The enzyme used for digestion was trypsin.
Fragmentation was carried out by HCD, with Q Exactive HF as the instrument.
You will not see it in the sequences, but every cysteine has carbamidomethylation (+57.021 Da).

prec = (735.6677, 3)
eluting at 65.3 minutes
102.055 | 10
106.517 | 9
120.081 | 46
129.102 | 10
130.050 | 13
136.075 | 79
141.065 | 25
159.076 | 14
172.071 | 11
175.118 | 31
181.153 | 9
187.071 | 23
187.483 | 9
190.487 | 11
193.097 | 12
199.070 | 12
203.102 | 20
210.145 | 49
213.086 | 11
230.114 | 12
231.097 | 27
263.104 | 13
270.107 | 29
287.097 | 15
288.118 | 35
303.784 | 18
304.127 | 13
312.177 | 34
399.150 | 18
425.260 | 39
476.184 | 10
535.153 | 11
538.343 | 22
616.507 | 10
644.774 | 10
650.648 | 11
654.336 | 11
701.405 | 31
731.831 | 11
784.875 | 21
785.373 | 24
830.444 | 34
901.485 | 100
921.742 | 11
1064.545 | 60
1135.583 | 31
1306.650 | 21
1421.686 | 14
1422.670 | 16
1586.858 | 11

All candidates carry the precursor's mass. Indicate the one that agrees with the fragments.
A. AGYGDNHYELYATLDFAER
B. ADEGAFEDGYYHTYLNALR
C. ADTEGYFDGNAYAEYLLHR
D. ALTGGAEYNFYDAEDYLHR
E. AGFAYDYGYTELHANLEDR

C, peptide ADTEGYFDGNAYAEYLLHR. Number of matched b and y ions: 1 for A, 2 for B, 14 for C, 3 for D and 1 for E.

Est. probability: 0.99
Matched peaks: 102.055 = imm(E); 120.081 = imm(F); 136.075 = imm(Y); 159.076 = a(2); 172.071 = int. GN; 175.118 = y(1); 187.071 = b(2); 203.102 = int. TE-CO; 213.086 = int. TE-H2O; 231.097 = int. TE; 263.104 = int. FD; 270.107 = b(3)-H2O; 287.097 = int. DGN; 288.118 = b(3); 312.177 = y(2); 399.150 = b(4)-H2O; 425.260 = y(3); 538.343 = y(4); 701.405 = y(5); 784.875 = y(13)^2; 785.373 = y(13)^2+i; 830.444 = y(6); 901.485 = y(7); 1064.545 = y(8); 1135.583 = y(9); 1306.650 = y(11); 1421.686 = y(12)